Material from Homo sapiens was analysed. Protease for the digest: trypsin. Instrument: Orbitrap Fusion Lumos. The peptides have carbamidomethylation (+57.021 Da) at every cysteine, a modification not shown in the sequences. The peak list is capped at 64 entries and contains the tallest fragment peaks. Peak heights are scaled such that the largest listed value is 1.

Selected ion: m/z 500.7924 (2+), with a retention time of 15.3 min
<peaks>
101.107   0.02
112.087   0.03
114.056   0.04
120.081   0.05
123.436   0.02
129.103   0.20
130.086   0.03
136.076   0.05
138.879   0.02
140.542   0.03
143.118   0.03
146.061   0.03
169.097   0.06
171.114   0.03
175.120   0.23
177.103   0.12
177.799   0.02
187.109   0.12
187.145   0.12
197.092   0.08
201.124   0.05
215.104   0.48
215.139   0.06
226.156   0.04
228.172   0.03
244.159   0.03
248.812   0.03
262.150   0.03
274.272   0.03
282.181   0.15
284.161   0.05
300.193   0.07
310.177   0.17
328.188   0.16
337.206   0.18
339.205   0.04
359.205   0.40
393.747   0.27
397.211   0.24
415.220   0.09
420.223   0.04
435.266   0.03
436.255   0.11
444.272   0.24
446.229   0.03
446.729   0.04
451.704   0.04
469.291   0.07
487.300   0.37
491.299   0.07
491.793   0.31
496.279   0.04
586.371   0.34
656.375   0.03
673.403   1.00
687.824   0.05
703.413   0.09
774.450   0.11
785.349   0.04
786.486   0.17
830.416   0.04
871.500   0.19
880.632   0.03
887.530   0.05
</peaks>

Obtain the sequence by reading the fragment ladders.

The precursor sits at m/z 500.7924 with charge 2+, so the neutral mass is 999.570 Da.

y series, read from the C-terminus, starting from water plus a proton (19.018):
y1 175.120: +156.102 = R
y2 262.150: +87.030 = S
y3 359.205: +97.055 = P
y4 487.300: +128.095 = K
y5 586.371: +99.071 = V
y6 673.403: +87.032 = S
y7 786.486: +113.083 = L/I
y8 887.530: +101.044 = T
Between the last y ion and the whole peptide (MH+): 113.05 = A with the terminal +42.01

The b ladder begins at 1.007 (a proton) and is read from the N-terminus:
b1 114.056: +113.049 = A with the terminal +42.01
b2 215.104: +101.048 = T
b3 328.188: +113.084 = L/I
b4 415.220: +87.032 = S

The peptide that matches is (ac)-ATLSVKPSR, with a calculated mass of 999.571 Da. These steps cannot tell L from I.

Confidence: very high, 99%
Fragment annotation: 101.107 = imm. K, 112.087 = imm. R-NH3, 114.056 = b1, 175.120 = y1, 187.109 = a2, 187.145 = int(TL-CO), 197.092 = b2-H2O, 201.124 = int(LS), 215.104 = b2, 215.139 = int(TL), 226.156 = int(KP), 228.172 = int(VK), 262.150 = y2, 300.193 = a3, 310.177 = b3-H2O, 328.188 = b3, 337.206 = y6(2+), 359.205 = y3, 393.747 = y7(2+), 397.211 = b4-H2O, 415.220 = b4, 435.266 = y8-H2O(2+), 444.272 = y8(2+), 469.291 = y4-H2O, 487.300 = y4, 491.793 = prec-H2O(2+), 496.279 = b5-H2O, 586.371 = y5, 656.375 = y6-NH3, 673.403 = y6, 786.486 = y7, 887.530 = y8